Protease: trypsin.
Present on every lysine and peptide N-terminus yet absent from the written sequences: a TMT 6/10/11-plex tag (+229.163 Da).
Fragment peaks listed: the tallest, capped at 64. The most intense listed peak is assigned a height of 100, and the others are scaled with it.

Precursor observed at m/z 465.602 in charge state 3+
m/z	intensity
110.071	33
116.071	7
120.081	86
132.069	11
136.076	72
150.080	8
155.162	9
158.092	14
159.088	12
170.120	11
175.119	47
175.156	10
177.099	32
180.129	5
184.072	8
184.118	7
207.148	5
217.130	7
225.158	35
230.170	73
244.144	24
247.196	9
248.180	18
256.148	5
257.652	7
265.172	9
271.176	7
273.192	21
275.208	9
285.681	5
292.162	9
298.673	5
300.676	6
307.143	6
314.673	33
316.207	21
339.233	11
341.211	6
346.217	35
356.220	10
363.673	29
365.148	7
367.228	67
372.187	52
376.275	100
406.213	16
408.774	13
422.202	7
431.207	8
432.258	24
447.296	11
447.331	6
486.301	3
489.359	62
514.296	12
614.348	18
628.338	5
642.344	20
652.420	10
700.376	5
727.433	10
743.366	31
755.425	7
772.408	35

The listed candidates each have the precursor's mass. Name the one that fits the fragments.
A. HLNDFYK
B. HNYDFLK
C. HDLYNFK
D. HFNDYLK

Result: D, HFNDYLK. Ion matches (b and y): 3 for A, 4 for B, 3 for C and 11 for D.

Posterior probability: 0.98
What each peak is: 376.28 y1, 489.36 y2, 652.42 y3, 367.23 b1, 184.12 b1++, 514.30 b2, 257.65 b2++, 628.34 b3, 314.67 b3++, 743.37 b4, 372.19 b4++, 180.13 y1-NH3++, 363.67 b4-NH3++, 339.23 a1, 486.30 a2, 110.07 H immonium, 120.08 F immonium, 136.08 Y immonium, 230.17 whole tag